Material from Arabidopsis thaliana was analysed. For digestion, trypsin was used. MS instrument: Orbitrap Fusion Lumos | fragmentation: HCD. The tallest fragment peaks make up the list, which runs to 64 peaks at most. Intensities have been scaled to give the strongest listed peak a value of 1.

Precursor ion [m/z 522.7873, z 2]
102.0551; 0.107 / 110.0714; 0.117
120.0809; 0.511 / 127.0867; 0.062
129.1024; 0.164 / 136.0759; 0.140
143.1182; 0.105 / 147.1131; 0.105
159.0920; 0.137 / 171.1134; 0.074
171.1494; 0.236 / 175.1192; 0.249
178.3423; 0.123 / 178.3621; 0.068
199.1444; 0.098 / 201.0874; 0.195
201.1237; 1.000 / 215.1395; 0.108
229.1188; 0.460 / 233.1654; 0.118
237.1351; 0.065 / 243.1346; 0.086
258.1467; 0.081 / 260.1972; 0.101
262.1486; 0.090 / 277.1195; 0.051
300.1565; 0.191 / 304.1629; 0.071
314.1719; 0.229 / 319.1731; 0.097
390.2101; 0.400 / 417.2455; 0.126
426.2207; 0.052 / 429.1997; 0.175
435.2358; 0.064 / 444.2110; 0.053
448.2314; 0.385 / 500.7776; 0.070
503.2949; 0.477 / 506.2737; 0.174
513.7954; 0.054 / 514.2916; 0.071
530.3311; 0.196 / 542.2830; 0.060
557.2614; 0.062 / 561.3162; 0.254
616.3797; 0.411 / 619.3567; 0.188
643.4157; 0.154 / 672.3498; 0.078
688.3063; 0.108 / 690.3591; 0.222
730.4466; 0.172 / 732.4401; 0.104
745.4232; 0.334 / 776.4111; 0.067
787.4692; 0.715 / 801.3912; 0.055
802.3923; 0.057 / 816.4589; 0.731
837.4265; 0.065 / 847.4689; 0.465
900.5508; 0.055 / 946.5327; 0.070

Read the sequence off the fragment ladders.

The 2+ precursor at m/z 522.7873 corresponds to a neutral mass of 1043.560 Da.

Reading from the C-terminal end, the y series starts at water plus a proton (19.018):
y1 175.1192: +156.1014 = R
y3 319.1731: +144.0539 = possibly G + S (order not shown)
y4 390.2101: +71.0370 = A
y5 503.2949: +113.0848 = L/I
y6 616.3797: +113.0848 = L/I
y7 745.4232: +129.0435 = E
y8 816.4589: +71.0357 = A
Remaining mass between the last y ion and MH+: 228.11 = possibly D + L/I, or E + V, or M + P (order not shown)

b ladder, read from the N-terminal end, beginning with a proton (1.007):
b2 229.1188: +228.1115 = possibly D + L/I, or E + V, or M + P (order not shown)
b3 300.1565: +71.0377 = A
b4 429.1997: +129.0432 = E
b5 542.2830: +113.0833 = L/I

Result: [gap 228.1115]AELLA[gap 144.0539]R, incomplete where a mass is shown. Leu and Ile weigh the same, so both are written L.

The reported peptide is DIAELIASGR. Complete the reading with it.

Gap 228.1115 -> DI (228.111)
Gap 144.0539 -> SG (144.053)
Calculated mass 1043.561 Da; observed 1043.560 Da.

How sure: 99%
Annotated peaks: 201.1237 a2, 816.4589 y8, 503.2949 y5, 229.1188 b2, 616.3797 y6, 390.2101 y4, 745.4232 y7, 175.1192 y1, 300.1565 b3, 429.1997 b4, 102.0551 immonium E, 319.1731 y3, 514.2916 a5, 542.2830 b5
Looks chimeric with: VVDLLAPYR, charge 2, m/z 523.31; its peaks: 199.1444 b2, 314.1719 b3, 435.2358 y3, 506.2737 y4, 619.3567 y5, 732.4401 y6, 847.4689 y7, 946.5327 y8